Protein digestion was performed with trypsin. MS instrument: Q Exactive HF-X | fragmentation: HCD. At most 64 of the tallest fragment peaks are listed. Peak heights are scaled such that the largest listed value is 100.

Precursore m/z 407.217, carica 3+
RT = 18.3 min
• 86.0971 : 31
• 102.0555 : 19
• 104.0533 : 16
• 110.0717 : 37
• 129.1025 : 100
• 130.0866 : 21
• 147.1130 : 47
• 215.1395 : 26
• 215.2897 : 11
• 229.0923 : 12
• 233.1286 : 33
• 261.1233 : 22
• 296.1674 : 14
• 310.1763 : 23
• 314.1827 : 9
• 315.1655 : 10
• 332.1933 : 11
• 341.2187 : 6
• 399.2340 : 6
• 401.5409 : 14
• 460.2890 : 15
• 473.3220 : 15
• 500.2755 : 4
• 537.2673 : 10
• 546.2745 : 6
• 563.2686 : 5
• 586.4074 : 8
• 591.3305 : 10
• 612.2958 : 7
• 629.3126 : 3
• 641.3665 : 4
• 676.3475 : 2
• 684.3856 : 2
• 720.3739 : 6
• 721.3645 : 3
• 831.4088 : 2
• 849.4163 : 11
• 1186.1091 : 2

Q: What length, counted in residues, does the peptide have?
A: Number of residues: 10.

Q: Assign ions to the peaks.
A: Imm-L/I = 86.10; Imm-E = 102.06; Imm-M = 104.05; y1-H2O = 129.10; y1-NH3 = 130.09; y1 = 147.11; y5 2+ = 296.17; y3-H2O = 314.18; b5 2+ = 315.17; y3 = 332.19; prec-NH3 3+ = 401.54; y4 = 460.29; b4 = 500.28; b9 2+ = 537.27; y9 2+ = 546.27; y5 = 591.33; b5-NH3 = 612.30; b5 = 629.31; y6 = 720.37; y7-H2O = 831.41; y7 = 849.42

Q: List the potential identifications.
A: KEIEEMKQGK [near certain, 99%]

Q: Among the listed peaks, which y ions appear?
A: y1, y3, y4, y5, y6, y7 and y9.